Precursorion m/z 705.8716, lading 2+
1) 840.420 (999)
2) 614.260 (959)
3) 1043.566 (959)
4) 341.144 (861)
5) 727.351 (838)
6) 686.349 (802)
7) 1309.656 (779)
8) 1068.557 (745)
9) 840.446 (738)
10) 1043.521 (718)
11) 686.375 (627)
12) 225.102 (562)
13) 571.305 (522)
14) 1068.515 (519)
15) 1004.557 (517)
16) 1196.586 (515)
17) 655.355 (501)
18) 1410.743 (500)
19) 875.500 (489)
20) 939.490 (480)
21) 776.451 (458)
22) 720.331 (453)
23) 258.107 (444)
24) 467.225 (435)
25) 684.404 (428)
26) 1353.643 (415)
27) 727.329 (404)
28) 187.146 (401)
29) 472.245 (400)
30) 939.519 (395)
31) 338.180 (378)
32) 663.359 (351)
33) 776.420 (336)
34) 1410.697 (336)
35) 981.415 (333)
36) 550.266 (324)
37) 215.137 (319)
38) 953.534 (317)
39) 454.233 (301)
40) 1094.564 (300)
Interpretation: TLQEVLIM[Oxidation]EYR
Match probability: 99%
Not ruled out: none in contention
PTMs: oxidation on M8
Chemical formula: C62H103N15O20S
Calculated monoisotopic mass: 1409.7225 Da
Precursor mass error: +4.4 ppm
Intensity explained: 47%
Protein match: 3-hydroxyisobutyryl-CoA hydrolase, mitochondrial (Hibch, Q8QZS1)
Location: 320-330
Organism: Mus musculus
Observed mass: 1409.729 Da
Stretches of unproven order: Y10-R11
Fragment matches: 187.146: a2, 215.137: b2, 258.107: int. QE, 338.180: y2, 454.233: b4-H2O, 467.225: y3, 472.245: b4, 571.305: b5, 614.260: y4, 655.355: y10^2, 684.404: b6, 727.351: y5, 840.420: y6, 875.500: y7-CH4SO, 939.490: y7, 1068.557: y8, 1196.586: y9, 1309.656: y10

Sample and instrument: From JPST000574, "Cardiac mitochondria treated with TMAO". The sample derives from Mus musculus. Enzyme used for proteolysis: trypsin. Spectra were acquired on TripleTOF 5600.